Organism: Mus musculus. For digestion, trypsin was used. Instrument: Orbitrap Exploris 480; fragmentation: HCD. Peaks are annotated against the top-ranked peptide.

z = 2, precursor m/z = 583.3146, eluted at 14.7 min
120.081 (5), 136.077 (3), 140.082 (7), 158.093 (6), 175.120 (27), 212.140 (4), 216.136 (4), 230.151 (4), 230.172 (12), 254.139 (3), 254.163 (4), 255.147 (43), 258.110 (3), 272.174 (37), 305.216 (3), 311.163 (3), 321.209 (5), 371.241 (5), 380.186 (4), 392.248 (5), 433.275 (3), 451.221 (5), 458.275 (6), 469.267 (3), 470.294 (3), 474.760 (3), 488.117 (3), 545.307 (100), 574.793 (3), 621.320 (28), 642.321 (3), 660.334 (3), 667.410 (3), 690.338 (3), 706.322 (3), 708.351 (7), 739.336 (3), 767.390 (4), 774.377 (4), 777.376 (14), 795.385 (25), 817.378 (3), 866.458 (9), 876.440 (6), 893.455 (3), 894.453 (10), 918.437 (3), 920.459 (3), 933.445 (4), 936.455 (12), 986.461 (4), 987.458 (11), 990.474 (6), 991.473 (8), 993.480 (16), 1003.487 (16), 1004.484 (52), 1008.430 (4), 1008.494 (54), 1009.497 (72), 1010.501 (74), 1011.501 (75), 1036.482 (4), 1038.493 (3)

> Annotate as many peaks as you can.
175.120 y1 +R, 272.174 y2 +P, 371.241 y3 +V, 458.275 y4 +S, 545.307 y5 +S, 660.334 y6 +D, 774.377 y7 +N, 392.248 b1 +(tmtpro)-S, 621.320 b3 +ND, 708.351 b4 +S, 795.385 b5 +S, 894.453 b6 +V, 158.093 y1-17, 254.163 y2-18, 255.147 y2-17, 642.321 y6-18, 690.338 b4-18, 777.376 b5-18, 876.440 b6-18, 767.390 a5, 866.458 a6, 305.216 intact tag

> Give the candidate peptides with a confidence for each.
1) (tmtpro)-SNDSSVPR [high]

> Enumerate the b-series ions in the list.
b1, b3, b4, b5 and b6.

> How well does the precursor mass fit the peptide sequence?
Calculation gives m/z 583.3103, hence an error of +7.5 ppm.

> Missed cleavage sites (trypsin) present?
None present.